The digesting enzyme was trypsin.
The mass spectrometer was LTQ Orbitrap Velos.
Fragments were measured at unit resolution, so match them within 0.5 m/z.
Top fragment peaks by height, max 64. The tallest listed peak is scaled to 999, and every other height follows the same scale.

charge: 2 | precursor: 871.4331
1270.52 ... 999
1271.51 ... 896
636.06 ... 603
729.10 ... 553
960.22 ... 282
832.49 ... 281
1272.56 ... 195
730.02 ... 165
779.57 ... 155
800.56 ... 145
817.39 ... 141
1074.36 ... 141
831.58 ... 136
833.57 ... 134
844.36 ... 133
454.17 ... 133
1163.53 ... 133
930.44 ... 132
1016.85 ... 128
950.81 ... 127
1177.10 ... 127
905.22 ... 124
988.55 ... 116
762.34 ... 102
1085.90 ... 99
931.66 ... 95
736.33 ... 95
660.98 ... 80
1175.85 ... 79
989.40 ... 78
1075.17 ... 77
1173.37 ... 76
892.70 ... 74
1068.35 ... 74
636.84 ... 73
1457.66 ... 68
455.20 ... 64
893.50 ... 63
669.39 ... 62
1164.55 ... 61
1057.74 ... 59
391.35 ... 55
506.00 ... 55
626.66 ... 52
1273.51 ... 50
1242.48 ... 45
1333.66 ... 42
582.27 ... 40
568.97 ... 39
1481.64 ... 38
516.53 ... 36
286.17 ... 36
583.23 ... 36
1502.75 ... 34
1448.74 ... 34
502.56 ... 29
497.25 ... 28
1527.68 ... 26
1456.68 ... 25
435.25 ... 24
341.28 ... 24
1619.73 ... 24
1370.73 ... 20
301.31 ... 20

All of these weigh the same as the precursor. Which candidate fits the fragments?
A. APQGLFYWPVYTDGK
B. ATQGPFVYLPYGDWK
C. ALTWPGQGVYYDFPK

C. Matched b and y ions per candidate: 2 for A, 3 for B and 15 for C.

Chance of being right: 99%
Identified fragments: 286.17 b3+, 391.35 y3+, 454.17 b4-H2O+, 636.06 y11++, 669.39 y5+, 729.10 y12++, 736.33 b7-H2O+, 779.57 y13++, 832.49 y6+, 833.57 y6+ iso1, 892.70 b9-H2O+, 988.55 y8+, 989.40 y8+ iso1, 1270.52 y11+, 1271.51 y11+ iso1, 1333.66 b12-H2O+, 1456.68 y12+, 1481.64 b13-NH3+